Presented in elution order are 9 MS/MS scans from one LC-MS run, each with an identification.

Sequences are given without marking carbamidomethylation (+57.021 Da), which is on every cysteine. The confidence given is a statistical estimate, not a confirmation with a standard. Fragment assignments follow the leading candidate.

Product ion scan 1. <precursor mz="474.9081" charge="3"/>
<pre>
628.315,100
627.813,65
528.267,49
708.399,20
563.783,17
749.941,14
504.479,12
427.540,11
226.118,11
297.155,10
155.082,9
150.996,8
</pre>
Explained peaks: 528.267 [y10(2+)], 563.783 [y11(2+) +A], 627.813 [y13(2+) +GA], 226.118 [b3 +APG], 297.155 [b4 +A], 155.082 [internal PG]
Proposed peptides:
  APGAAPARPEESGGR (confidence 90%)

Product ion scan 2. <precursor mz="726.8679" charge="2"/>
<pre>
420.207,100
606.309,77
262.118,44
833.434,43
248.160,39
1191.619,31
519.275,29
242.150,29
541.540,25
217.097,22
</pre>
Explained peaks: 248.160 [y2 +TK], 420.207 [y4 +GD], 519.275 [y5 +V], 606.309 [y6 +S], 833.434 [y8 +NI], 1191.619 [y12], 262.118 [b2 +FN]
Proposed peptides:
  FNSGTLNISVGDTK (confidence 90%)

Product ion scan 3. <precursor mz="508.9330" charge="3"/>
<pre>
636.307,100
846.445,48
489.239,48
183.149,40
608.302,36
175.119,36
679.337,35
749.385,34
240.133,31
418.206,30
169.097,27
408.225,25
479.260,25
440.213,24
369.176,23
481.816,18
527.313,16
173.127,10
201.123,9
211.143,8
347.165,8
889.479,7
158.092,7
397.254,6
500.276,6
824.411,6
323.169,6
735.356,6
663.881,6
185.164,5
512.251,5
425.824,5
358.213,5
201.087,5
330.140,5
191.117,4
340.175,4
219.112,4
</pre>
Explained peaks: 175.119 [y1 +R], 347.165 [y3 +GD], 418.206 [y4 +A], 489.239 [y5 +A], 636.307 [y6 +F], 749.385 [y7 +I], 846.445 [y8 +P], 169.097 [b2 +PA], 240.133 [b3 +A], 408.225 [b5 +PA], 479.260 [b6 +A], 608.302 [b7 +E], 679.337 [b8 +A], 889.479 [b10 +PI], 158.092 [y1-17], 330.140 [y3-17], 183.149 [internal PI-28], 191.117 [internal FA-28], 201.087 [internal AE], 211.143 [internal PI], 219.112 [internal FA], 358.213 [internal PIF], 369.176 [internal PAAE], 440.213 [internal PAAEA]
Proposed peptides:
  PAAPAAEAPIFAAGDR (confidence 90%)

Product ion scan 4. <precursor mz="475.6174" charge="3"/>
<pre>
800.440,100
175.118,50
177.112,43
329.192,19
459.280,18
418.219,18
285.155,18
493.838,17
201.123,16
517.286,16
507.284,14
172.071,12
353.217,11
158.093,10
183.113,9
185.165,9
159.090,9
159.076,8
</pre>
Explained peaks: 175.118 [y1 +R], 329.192 [y3 +PG], 800.440 [y7], 285.155 [b3 +LNG], 158.093 [y1-17], 353.217 [b7-17(2+)], 172.071 [internal NG]
Proposed peptides:
  LNGIVKPNLFPGR (confidence 90%)

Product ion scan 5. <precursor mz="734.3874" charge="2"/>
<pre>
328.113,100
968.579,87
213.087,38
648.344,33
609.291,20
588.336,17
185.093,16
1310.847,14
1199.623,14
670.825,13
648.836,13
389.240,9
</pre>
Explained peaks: 389.240 [y3 +IEK], 588.336 [y5 +QA], 968.579 [y9], 648.344 [y12(2+) +PDD], 328.113 [internal PDD], 609.291 [internal PDDPAL]
Proposed peptides:
  TAPDDPALVQAIEK (confidence 90%)

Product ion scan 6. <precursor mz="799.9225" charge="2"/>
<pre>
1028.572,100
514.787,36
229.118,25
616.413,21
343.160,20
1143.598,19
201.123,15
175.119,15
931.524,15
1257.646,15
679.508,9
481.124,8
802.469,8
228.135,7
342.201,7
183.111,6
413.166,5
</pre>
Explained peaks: 175.119 [y1 +R], 616.413 [y5], 802.469 [y7 +AD], 931.524 [y8 +E], 1028.572 [y9 +P], 514.787 [y9(2+)], 1143.598 [y10 +D], 1257.646 [y11 +N], 229.118 [b2 +LD], 342.201 [b3 +L], 201.123 [a2], 228.135 [internal LN], 343.160 [internal DLN], 413.166 [internal DPEA]
Proposed peptides:
  LDLNDPEADSILKR (confidence 99%)

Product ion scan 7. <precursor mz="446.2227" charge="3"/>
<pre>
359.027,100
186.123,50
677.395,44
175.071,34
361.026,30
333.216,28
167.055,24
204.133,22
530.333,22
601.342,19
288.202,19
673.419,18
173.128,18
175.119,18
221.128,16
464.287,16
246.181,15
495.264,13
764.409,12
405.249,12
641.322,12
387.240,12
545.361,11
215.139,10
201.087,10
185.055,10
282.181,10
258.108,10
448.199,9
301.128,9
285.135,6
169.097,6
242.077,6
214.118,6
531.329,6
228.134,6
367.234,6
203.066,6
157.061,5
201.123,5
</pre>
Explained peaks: 204.133 [y2 +GK], 464.287 [y4 +FI], 601.342 [y5 +H], 764.409 [y6 +Y], 203.066 [b2 +DS], 186.123 [y2-18], 495.264 [y8-17(2+)], 185.055 [b2-18], 242.077 [b3-18], 175.071 [a2]
Proposed peptides:
  DSGAELYHFIGK (confidence 90%)
Apparently also in the isolation window: YKLPYGAVISVK (3+), giving 246.181 [y2], 333.216 [y3], 405.249 [b3], 545.361 [y5], 673.419 [y7]

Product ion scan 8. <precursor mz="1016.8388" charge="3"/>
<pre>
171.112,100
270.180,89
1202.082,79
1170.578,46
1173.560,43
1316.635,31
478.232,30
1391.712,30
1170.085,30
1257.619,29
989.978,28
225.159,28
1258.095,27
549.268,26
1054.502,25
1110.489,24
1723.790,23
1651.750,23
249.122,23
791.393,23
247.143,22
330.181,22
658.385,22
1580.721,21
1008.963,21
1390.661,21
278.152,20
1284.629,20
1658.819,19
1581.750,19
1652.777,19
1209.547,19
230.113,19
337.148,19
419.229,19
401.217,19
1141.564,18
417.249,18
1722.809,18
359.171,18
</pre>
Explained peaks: 278.152 [y2 +MK], 478.232 [y4 +AE], 549.268 [y5 +A], 791.393 [y7 +EL], 1110.489 [y10 +GM[+15.9949]D], 1209.547 [y11 +V], 1580.721 [y15], 1651.750 [y16 +A], 1722.809 [y17 +A], 1173.560 [y24(2+)], 1202.082 [y25(2+) +G], 1316.635 [y27(2+) +TQ], 171.112 [b2 +VA], 270.180 [b3 +V], 417.249 [b4 +F], 1141.564 [y24-64(2+)], 1170.085 [y25-64(2+)], 1284.629 [y27-64(2+)], 1054.502 [b11-17], 230.113 [internal TQ], 247.143 [internal VF], 249.122 [internal FT], 419.229 [internal AVFT], 1170.578 [y25-64(2+) 13C]
Proposed peptides:
  VAVFTQGPAAEAALAAGADKVGM[+15.9949]DELAAEMK (confidence 90%)

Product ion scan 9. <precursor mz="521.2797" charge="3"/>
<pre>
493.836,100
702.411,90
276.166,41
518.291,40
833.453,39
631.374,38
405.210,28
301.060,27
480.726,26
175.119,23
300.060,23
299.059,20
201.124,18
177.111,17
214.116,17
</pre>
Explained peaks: 175.119 [y1 +R], 276.166 [y2 +T], 405.210 [y3 +E], 518.291 [y4 +L], 631.374 [y5 +I], 702.411 [y6 +A], 833.453 [y7 +M], 201.124 [b2 +LS]
Proposed peptides:
  LSVSDNIMAILETR (confidence 99%)

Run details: In terms of species, the sample is from Pseudomonas aeruginosa PAO1. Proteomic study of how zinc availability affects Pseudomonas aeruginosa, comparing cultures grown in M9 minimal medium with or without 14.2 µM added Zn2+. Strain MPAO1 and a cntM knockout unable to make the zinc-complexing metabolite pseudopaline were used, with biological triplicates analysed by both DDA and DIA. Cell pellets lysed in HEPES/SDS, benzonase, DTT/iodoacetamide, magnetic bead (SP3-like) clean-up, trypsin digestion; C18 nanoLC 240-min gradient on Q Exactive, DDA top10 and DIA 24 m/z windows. Sample details: material: cells; medium: M9 minimal medium; time: 16 h (mid-log phase). Cleavage enzyme: trypsin. Instrument for these spectra: Q Exactive.